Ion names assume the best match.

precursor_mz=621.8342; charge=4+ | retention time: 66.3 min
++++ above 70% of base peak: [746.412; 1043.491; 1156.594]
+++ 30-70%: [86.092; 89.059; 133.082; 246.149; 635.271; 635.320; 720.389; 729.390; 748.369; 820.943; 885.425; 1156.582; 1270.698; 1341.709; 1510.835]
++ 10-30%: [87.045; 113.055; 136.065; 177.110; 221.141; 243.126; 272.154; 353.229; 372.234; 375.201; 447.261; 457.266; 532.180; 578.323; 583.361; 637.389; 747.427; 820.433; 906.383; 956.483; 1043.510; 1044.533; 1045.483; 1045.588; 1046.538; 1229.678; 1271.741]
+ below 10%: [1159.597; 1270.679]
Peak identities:
375.201 y3
583.361 b5
635.271 y5
720.389 y13++
729.390 b6-NH3
746.412 b6
748.369 y6
820.433 y15++
885.425 y7
1043.491 y9
1045.588 b9
1156.582 y10
1510.835 b14-H2O
Peptide call: GIK(+57.02)LNYVEAVALISAHIMEEAR [0.15] or (+57.02)-GIKLNYVEAVALISAHIMEEAR [0.15]
These differ only in where the modification sits.

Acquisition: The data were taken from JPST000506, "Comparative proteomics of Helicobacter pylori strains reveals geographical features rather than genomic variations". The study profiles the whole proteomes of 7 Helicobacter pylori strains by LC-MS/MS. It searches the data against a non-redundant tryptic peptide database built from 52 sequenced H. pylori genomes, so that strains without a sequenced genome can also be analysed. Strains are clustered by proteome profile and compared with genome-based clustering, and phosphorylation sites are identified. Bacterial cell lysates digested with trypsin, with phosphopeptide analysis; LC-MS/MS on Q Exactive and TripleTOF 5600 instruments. Sample details: organism: Helicobacter pylori. Protease for the digest: trypsin.